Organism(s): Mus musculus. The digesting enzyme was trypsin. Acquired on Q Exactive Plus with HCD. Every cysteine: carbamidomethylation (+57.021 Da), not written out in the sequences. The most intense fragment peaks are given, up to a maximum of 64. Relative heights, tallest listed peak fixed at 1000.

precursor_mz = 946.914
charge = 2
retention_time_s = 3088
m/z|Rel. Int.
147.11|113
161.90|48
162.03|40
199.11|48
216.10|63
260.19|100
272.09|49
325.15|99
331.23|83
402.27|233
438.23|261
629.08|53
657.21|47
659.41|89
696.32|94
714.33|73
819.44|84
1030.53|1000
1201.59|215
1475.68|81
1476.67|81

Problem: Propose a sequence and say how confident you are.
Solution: DSSQCNGNPNCGSIAALK
Probability correct: 99%

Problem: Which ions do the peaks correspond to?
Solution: [(147.11, "y(1)"), (216.10, "internal SQ"), (260.19, "y(2)"), (272.09, "b(3)-H2O"), (331.23, "y(3)"), (402.27, "y(4)"), (659.41, "y(7)"), (819.44, "y(8)"), (1030.53, "y(10)"), (1201.59, "y(12)"), (1475.68, "y(14)")]

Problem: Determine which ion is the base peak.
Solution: m/z 1030.53 is labelled y(10), which refers to the last 10 residues (PNCGSIAALK), charge 1+.